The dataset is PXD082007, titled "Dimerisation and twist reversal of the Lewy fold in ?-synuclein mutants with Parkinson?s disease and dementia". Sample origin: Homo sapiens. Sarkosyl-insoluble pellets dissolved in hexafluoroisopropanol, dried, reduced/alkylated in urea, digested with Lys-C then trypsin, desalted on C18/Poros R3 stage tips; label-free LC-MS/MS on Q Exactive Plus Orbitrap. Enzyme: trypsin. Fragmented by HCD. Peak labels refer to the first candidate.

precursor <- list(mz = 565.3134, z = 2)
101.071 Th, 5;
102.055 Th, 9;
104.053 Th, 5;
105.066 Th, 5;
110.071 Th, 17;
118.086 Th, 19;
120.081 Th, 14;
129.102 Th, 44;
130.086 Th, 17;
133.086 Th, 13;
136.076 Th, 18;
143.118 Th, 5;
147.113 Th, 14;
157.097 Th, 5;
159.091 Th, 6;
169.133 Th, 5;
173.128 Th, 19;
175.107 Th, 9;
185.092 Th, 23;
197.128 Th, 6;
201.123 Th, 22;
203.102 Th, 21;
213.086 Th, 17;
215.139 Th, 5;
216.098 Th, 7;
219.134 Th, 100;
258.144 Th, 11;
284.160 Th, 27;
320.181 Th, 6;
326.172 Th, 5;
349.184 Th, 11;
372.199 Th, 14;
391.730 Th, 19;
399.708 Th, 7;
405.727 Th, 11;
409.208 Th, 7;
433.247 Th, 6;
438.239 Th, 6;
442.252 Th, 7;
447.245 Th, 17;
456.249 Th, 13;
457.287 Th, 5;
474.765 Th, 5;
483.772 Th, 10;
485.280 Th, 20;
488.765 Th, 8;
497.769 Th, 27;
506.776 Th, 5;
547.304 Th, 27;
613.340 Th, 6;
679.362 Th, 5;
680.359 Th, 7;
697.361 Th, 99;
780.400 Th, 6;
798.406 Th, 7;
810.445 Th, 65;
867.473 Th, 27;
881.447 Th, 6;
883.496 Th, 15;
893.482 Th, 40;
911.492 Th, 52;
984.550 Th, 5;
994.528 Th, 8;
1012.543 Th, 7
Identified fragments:
mz,ion
118.086,y1 +V
219.134,y2 +T
320.181,y3 +T
216.098,b2 +SQ
372.199,b3 +R
485.280,b4 +L
697.361,b6 +PD
349.184,b6++
810.445,b7 +L
405.727,b7++
911.492,b8 +T
456.249,b8++
1012.543,b9 +T
506.776,b9++
201.123,y2-H2O
893.482,b8-H2O
447.245,b8-H2O++
994.528,b9-H2O
497.769,b9-H2O++
457.287,a4
883.496,a8
984.550,a9
175.107,int(TT-CO)
185.092,int(PD-CO)
197.128,int(LT-H2O)
203.102,int(TT)
213.086,int(PD)
215.139,int(LT)
326.172,int(LPD)
101.071,immonium Q
Top candidate: SQRLPDLTTV [confident, 99%]
Molecular formula: C48H84N14O17
Precursor error: -1.5 ppm
Intensity explained: 62%
Bonds covered: 7 of 9
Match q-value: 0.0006
Protein: Medium-chain acyl-CoA ligase ACSF2, mitochondrial (ACSF2, Q96CM8)
Position in protein: 207-216
Measured neutral mass: 1128.612 Da
Cleavage: one end was not made by the enzyme
Order not shown by the fragments: S1-Q2, P5-D6